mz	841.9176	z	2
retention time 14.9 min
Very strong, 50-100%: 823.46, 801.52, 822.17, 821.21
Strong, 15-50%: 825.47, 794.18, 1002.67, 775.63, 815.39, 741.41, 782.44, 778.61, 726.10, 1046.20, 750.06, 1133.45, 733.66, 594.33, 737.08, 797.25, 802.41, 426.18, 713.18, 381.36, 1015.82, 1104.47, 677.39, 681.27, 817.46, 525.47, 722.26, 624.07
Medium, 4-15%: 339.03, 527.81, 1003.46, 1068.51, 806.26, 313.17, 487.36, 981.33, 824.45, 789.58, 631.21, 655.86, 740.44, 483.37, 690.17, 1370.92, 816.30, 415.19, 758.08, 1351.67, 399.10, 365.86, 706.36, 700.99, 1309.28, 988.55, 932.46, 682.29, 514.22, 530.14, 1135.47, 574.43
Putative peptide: AIQGGTSHHLGQN(deam)FSK - 0.90 / AIQGGTSHHLGQ(deam)NFSK - 0.10
Positional isomers that this scan does not fully resolve.
Chemical formula: C72H111N23O24
Calculated mass: 1681.8172 Da
Error: +2.0 ppm
Intensity explained: 12%
Species: Homo sapiens
Explained peaks, assuming the first: 381.36 [y3] | 681.27 [y6] | 794.18 [y7] | 1068.51 [y9] | 1370.92 [y13] | 750.06 [y14^2] | 313.17 [b3] | 1002.67 [b10]

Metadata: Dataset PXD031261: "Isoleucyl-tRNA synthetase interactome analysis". In terms of species, the sample is from Homo sapiens. Experimental condition: strain: HEK293T; material: cells (anti-Flag affinity purification eluate); treatment: bait: Flag-tagged IARS1 construct; extract: anti-Flag immunoprecipitation, in-gel trypsin digest. Enzymatic digestion was performed using trypsin. The instrument in this experiment was Orbitrap Fusion Lumos. Expect fragment mass errors of up to 0.5 m/z.